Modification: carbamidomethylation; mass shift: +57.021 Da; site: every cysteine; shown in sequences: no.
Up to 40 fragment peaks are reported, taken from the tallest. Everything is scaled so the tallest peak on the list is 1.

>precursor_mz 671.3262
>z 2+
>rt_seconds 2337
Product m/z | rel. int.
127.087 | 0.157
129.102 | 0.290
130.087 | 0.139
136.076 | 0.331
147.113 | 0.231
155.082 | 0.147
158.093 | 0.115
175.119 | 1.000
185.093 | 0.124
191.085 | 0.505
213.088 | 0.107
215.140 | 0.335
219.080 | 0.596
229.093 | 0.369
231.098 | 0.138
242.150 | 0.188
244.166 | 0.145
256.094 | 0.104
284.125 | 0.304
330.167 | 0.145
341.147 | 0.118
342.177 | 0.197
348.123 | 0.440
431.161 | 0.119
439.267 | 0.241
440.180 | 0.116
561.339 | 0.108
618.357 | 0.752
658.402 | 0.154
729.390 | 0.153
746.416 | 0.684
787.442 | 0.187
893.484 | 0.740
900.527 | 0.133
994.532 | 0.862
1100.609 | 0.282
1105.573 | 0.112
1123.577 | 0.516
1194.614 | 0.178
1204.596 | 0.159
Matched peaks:
* 175.119 = y1
* 561.339 = y5
* 618.357 = y6
* 746.416 = y7
* 893.484 = y8
* 994.532 = y9
* 1123.577 = y10
* 1194.614 = y11
* 219.080 = b2
* 348.123 = b3
* 158.093 = y1-NH3
* 729.390 = y7-NH3
* 1105.573 = y10-H2O
* 155.082 = b2-CH4SO
* 284.125 = b3-CH4SO
* 431.161 = b4-H2O
* 191.085 = a2
* 213.088 = ET-H2O internal
* 231.098 = ET internal
Matches:
  M[+15.9949]AETFQGSTVVR | 0.99
Molecular formula: C56H92N16O20S
Monoisotopic mass: 1340.6395 Da
Error: -1.2 ppm
Explained intensity: 65%
Cleavages seen: 8 of 11
Taxon: Homo sapiens
Measured neutral mass: 1340.638 Da
Residues the ladder does not order: S8-V11

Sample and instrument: Biological source: Homo sapiens. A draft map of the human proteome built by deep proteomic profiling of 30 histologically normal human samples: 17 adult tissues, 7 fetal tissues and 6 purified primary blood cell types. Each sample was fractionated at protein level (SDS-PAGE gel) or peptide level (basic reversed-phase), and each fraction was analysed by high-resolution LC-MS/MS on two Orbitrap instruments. Experimental condition: clinical group: histologically normal; time: fetal; material: liver; extract: basic reversed-phase peptide fractionation; method: basic reversed-phase fractionation, LTQ Orbitrap Elite; fraction: 01. Fragmentation used: HCD.